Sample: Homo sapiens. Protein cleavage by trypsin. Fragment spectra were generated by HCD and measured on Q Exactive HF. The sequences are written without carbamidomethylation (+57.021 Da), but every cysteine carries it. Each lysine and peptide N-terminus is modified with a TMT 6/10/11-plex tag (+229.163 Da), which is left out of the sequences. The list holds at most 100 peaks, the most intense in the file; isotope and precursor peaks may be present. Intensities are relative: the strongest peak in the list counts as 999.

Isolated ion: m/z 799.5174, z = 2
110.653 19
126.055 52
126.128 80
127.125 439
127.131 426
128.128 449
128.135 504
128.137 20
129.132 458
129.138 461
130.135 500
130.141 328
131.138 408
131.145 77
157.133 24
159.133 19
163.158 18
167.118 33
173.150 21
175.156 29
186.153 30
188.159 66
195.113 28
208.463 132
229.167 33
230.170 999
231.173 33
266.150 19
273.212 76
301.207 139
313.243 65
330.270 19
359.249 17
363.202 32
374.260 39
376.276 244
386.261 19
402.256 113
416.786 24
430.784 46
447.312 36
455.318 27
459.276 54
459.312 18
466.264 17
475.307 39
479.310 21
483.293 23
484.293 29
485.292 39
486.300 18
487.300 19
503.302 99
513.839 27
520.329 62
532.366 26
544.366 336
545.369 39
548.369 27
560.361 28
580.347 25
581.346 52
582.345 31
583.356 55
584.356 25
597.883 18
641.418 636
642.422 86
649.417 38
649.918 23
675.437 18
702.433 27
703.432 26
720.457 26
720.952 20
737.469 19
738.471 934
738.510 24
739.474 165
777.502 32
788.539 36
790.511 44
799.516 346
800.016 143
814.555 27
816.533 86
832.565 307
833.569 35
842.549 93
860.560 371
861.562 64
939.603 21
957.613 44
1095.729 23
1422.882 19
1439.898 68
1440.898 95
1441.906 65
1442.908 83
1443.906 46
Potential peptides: {"ATTKPPPAK": 0.99}
Mods: only the fixed ones
Theoretical neutral mass: 1597.0172 Da
Matched intensity: 85%
Bond coverage: 8 of 8
Source protein: Nucleolar and coiled-body phosphoprotein 1 (NOLC1, Q14978)
Order not fixed by the main ion series: none
Marked peaks:
376.276 → y_1
447.312 → y_2
544.366 → y_3
641.418 → y_4
738.471 → y_5
1095.729 → y_6
548.369 → y_6 2+
649.417 → y_8 2+
301.207 → b_1
402.256 → b_2
503.302 → b_3
860.560 → b_4
430.784 → b_4 2+
957.613 → b_5
479.310 → b_5 2+
359.249 → y_1-NH3
485.292 → b_3-H2O
842.549 → b_4-H2O
939.603 → b_5-H2O
273.212 → a_1
374.260 → a_2
475.307 → a_3
832.565 → a_4
790.511 → precursor-H2O 2+
799.516 → precursor 2+
167.118 → int(PP-CO)
195.113 → int(PP)
266.150 → int(PPA)
363.202 → int(PPPA)
455.318 → int(KP)
459.312 → int(TK)
560.361 → int(TTK)
230.170 → whole tag
126.128 → tag reporter
127.125 → tag reporter
127.131 → tag reporter
128.128 → tag reporter
128.135 → tag reporter
128.137 → tag reporter
129.132 → tag reporter
129.138 → tag reporter
130.135 → tag reporter
130.141 → tag reporter
131.138 → tag reporter
131.145 → tag reporter
231.173 → whole tag iso1
486.300 → b_3-H2O iso1
545.369 → y_3 iso1
642.422 → y_4 iso1
649.918 → y_8 2+ iso1
739.474 → y_5 iso1
800.016 → precursor 2+ iso1
833.569 → a_4 iso1
861.562 → b_4 iso1